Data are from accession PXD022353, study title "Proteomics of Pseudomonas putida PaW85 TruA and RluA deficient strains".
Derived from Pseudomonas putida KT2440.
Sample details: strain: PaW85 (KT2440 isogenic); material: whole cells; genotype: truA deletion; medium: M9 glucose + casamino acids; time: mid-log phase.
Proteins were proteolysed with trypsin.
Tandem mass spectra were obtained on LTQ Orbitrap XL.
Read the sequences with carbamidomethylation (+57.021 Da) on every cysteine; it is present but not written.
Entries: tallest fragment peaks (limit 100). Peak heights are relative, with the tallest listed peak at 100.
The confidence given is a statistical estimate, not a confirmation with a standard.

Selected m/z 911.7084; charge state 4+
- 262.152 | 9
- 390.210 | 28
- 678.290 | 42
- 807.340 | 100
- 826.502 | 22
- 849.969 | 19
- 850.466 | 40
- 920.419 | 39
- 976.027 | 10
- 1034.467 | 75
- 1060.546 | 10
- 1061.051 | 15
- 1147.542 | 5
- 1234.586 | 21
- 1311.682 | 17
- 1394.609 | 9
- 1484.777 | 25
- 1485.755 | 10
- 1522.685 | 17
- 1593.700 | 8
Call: GKWVLTAGLGGMGGAQPLAATLAGACSLNIECQQSR, probability 90%
Modified residues: only the fixed ones; Formula: C154H255N47O49S3; Monoisotopic mass: 3642.8069 Da; Bond coverage: 12 of 35; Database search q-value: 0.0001; Protein match: Urocanate hydratase (hutU, Q88CZ6); Position in protein: 167-202; Taxon: Pseudomonas putida
Interpreted peaks: y6 807.340 | y8 1034.467 | y5 678.290 | y7 920.419 | y3 390.210 | b16 1484.777 | y10 1234.586 | y13 1522.685 | y2 262.152 | y11 1394.609 | y14 1593.700 | y9 1147.542